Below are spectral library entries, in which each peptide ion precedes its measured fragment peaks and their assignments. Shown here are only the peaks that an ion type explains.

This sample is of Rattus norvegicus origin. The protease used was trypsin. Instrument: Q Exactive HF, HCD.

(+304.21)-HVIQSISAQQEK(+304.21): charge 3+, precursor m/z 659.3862
159.077: 59 "internal SA"; 173.129: 44 "internal SI-CO"; 198.088: 116 "internal QS-H2O";
200.103: 39 "internal AQ"; 201.124: 40 "internal SI"; 216.098: 58 "internal QS";
221.641: 135 "b(1)++"; 242.150: 40 "internal IQ"; 271.175: 293 "b(2)++";
287.135: 28 "internal SAQ"; 305.215: 125 "tag ion"; 311.172: 96 "internal IQS-H2O";
327.717: 191 "b(3)++"; 329.182: 38 "internal IQS"; 345.709: 54 "y(3)-H2O++";
391.746: 343 "b(4)++"; 409.738: 35 "y(4)-H2O++"; 414.279: 164 "a(1)+";
426.257: 406 "b(5)-H2O++"; 435.262: 166 "b(5)++"; 442.274: 999 "b(1)+";
451.320: 438 "y(1)+"; 482.799: 40 "b(6)-H2O++"; 513.348: 138 "a(2)+";
526.315: 80 "b(7)-H2O++"; 541.342: 794 "b(2)+"; 562.353: 67 "y(2)-H2O+";
580.363: 286 "y(2)+"; 626.432: 44 "a(3)+"; 654.427: 472 "b(3)+";
690.414: 31 "y(3)-H2O+"; 691.395: 102 "y(3)-NH3+"; 708.422: 131 "y(3)+";
782.486: 102 "b(4)+"; 819.454: 77 "y(4)-NH3+"; 836.480: 44 "y(4)+";
851.507: 86 "b(5)-H2O+"; 869.518: 62 "b(5)+"; 907.516: 32 "y(5)+";
994.551: 51 "y(6)+"
Reliability: very strong, 99%

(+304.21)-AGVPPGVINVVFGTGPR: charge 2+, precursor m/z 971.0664
155.082: 57 "internal PG"; 175.119: 22 "y(1)+"; 228.134: 25 "internal IN";
252.134: 40 "internal PPG"; 254.150: 70 "internal GVP"; 255.145: 47 "y(2)-NH3+";
272.172: 27 "y(2)+"; 305.214: 115 "tag ion"; 312.166: 57 "y(3)-NH3+";
327.203: 26 "internal VIN"; 329.193: 43 "y(3)+"; 348.257: 122 "a(1)+";
351.202: 125 "internal GVPP"; 367.234: 24 "internal PGVI"; 376.251: 310 "b(1)+";
405.278: 25 "a(2)+"; 430.241: 21 "y(4)+"; 433.273: 999 "b(2)+";
464.287: 87 "internal PPGVI"; 481.277: 27 "internal PGVIN"; 487.262: 48 "y(5)+";
504.346: 541 "a(3)+"; 532.341: 489 "b(3)+"; 578.330: 77 "internal PPGVIN";
580.345: 23 "internal PGVINV"; 634.331: 59 "y(6)+"; 705.399: 35 "y(14)++";
733.399: 62 "y(7)+"; 832.468: 42 "y(8)+"; 946.510: 67 "y(9)+";
1059.595: 44 "y(10)+"; 1060.598: 56 "y(10)+ isotope"; 1215.685: 34 "y(12)+";
1312.737: 54 "y(13)+"; 1391.779: 23 "y(14)-H2O+"; 1409.790: 191 "y(14)+"
Reliability: very strong, 99%

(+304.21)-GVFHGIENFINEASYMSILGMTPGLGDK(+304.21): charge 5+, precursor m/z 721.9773
120.081: 584 "immonium F"; 136.076: 836 "immonium Y"; 155.082: 183 "internal PG";
228.135: 124 "internal IN"; 305.215: 192 "tag ion"; 401.730: 144 "b(5)++";
445.767: 322 "y(6)++"; 451.320: 999 "y(1)+"; 458.272: 248 "b(6)++";
522.794: 231 "b(7)++"; 566.345: 117 "y(2)+"; 579.815: 493 "b(8)++";
608.372: 154 "b(3)+"; 623.369: 444 "y(3)+"; 653.349: 511 "b(9)++";
709.891: 226 "b(10)++"; 766.912: 260 "b(11)++"; 793.473: 140 "y(5)+";
831.432: 266 "b(12)++"; 866.950: 101 "b(13)++"; 890.526: 146 "y(6)+";
901.462: 233 "b(14)-H2O++"; 910.467: 127 "b(14)++"; 910.969: 191 "b(14)++ isotope"
Reliability: very strong, 98%

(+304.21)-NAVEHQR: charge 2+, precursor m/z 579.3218
158.092: 249 "y(1)-NH3+"; 175.119: 999 "y(1)+"; 286.151: 323 "y(2)-NH3+";
303.178: 392 "y(2)+"; 305.214: 134 "tag ion"; 419.257: 191 "b(1)+";
423.210: 199 "y(3)-NH3+"; 440.237: 922 "y(3)+"; 490.295: 356 "b(2)+";
552.252: 135 "y(4)-NH3+"; 589.363: 227 "b(3)+"; 690.408: 122 "a(4)+";
718.405: 553 "b(4)+"
Reliability: very strong, 99%

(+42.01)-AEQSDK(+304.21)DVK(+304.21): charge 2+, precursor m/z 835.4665
243.097: 191 "b(2)+"; 305.214: 570 "tag ion"; 371.155: 53 "b(3)+";
451.320: 943 "y(1)+"; 549.362: 393 "y(4)++"; 550.388: 999 "y(2)+";
606.876: 53 "y(5)++"; 647.404: 59 "y(3)-H2O+"; 650.392: 94 "y(6)++";
663.362: 90 "internal DK(+304.21)D"; 665.415: 302 "y(3)+"; 750.395: 130 "internal SDK(+304.21)D";
778.941: 47 "y(8)++"; 977.520: 69 "a(6)+"; 1005.517: 149 "b(6)+";
1102.531: 68 "b(7)-H2O+"; 1120.543: 777 "b(7)+"; 1191.612: 73 "a(8)+";
1219.613: 181 "b(8)+"
Reliability: very strong, 99%

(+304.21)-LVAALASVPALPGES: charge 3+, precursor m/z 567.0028
141.066: 20 "internal AS-H2O"; 141.102: 144 "internal PA-CO"; 155.082: 308 "internal PG";
157.134: 29 "internal AL-CO"; 159.076: 39 "internal AS"; 169.097: 397 "internal PA";
183.149: 55 "internal LP-CO"; 185.129: 21 "internal AL"; 187.071: 61 "internal GE";
211.144: 26 "internal LP"; 217.082: 169 "y(2)-H2O+"; 235.093: 28 "y(2)+";
268.165: 47 "internal VPA"; 274.103: 60 "y(3)-H2O+"; 282.181: 100 "internal PAL";
284.124: 296 "internal PGE"; 292.113: 38 "y(3)+"; 305.214: 48 "tag ion";
371.156: 105 "y(4)-H2O+"; 389.166: 332 "y(4)+"; 390.303: 63 "a(1)+";
418.298: 253 "b(1)+"; 436.255: 21 "internal PALPG"; 489.372: 20 "a(2)+";
502.251: 27 "y(5)+"; 517.367: 316 "b(2)+"; 588.404: 618 "b(3)+";
631.446: 40 "a(4)+"; 659.441: 999 "b(4)+"; 772.525: 135 "b(5)+";
843.561: 52 "b(6)+"; 912.583: 180 "b(7)-H2O+"; 930.592: 24 "b(7)+"
Reliability: very strong, 99%